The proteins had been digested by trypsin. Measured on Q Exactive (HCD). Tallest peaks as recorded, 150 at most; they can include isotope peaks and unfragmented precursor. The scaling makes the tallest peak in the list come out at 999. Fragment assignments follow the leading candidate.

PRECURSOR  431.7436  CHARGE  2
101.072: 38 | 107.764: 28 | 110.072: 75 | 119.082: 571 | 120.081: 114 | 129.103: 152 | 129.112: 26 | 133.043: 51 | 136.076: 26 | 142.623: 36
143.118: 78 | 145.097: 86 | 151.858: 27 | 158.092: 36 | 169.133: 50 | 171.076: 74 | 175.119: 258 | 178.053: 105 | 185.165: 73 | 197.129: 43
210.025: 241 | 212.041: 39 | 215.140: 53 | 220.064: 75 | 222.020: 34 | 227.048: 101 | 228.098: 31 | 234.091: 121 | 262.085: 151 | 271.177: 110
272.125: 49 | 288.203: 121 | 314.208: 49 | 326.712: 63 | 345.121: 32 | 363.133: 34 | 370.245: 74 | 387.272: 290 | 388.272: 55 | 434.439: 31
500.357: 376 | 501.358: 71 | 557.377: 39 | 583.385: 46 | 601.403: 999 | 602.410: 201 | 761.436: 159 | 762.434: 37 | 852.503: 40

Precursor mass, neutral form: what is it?
The calculation (m/z − 1.00728) × 2 returns 861.473 Da.

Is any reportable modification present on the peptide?
Yes. Mods: carbamidomethylation on C2.

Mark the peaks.
601.403  y5+
500.357  y4+
387.272  y3+
175.119  y1+
602.410  y5+ isotope
761.436  y6+
262.085  b2+
234.091  a2+
288.203  y2+
271.177  y2-NH3+
370.245  y3-NH3+
501.358  y4+ isotope
388.272  y3+ isotope
215.140  TI internal
133.043  imm. C(cam)
314.208  TIV internal
197.129  TI-H2O internal
762.434  y6+ isotope
158.092  y1-NH3+
363.133  b3+
345.121  b3-H2O+

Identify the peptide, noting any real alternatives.
- TC(+57.02)TIVLR (99%)

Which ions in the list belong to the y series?
y1, y2, y3, y4, y5 and y6.

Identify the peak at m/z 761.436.
The signal at m/z 761.436 corresponds to y6+, namely the last 6 residues (CTIVLR), charge 1+.

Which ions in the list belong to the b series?
b2 and b3.

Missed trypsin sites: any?
None.